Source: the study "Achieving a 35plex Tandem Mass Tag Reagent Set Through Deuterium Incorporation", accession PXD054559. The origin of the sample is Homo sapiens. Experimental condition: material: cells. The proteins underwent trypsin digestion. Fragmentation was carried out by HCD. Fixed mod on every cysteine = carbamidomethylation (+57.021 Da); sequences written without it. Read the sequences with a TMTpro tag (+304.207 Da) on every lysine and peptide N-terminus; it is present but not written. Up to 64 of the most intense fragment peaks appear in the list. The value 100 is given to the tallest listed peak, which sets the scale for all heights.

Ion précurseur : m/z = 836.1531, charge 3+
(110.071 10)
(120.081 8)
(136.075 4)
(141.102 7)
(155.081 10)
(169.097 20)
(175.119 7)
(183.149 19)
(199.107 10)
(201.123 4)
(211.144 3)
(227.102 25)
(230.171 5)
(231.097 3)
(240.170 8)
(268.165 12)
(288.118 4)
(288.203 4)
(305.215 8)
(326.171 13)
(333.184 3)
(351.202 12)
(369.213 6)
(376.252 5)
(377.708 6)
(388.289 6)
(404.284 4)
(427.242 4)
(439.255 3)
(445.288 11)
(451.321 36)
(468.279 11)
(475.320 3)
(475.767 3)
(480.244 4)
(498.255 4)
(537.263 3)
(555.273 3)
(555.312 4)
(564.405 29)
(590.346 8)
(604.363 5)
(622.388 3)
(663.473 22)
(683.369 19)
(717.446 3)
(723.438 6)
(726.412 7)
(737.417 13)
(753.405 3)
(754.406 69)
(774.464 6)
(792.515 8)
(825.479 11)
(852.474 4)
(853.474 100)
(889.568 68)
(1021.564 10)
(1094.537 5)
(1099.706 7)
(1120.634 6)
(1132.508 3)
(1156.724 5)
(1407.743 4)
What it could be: {"YSQAVPAVTEGPIPEVLK": "99%"}
Chemical formula: C103[13C]14H190N22[15N]4O33
Mass error: +1.4 ppm
Bonds covered: 14 of 17
Observed mass: 2505.437 Da
Order not fixed by the main ion series: P6-A7, T9-E10, P12-I13
Marked peaks:
- 451.32: y1
- 564.41: y2
- 663.47: y3
- 792.52: y4
- 889.57: y5
- 445.29: y5²⁺
- 1099.71: y7
- 1156.72: y8
- 468.28: b1
- 555.31: b2
- 683.37: b3
- 754.41: b4
- 853.47: b5
- 1021.56: b7
- 1120.63: b8
- 1407.74: b11
- 726.41: a4
- 825.48: a5
- 141.10: int PA-CO
- 155.08: int GP
- 169.10: int PA
- 183.15: int PI-CO
- 199.11: int PE-CO
- 201.12: int VT
- 211.14: int PI
- 227.10: int PE
- 231.10: int TE
- 268.17: int AVP
- 288.12: int TEG
- 326.17: int PEV
- 369.21: int PAVT
- 439.26: int IPEV
- 498.26: int PAVTE
- 136.08: Imm-Y
- 305.22: tag ion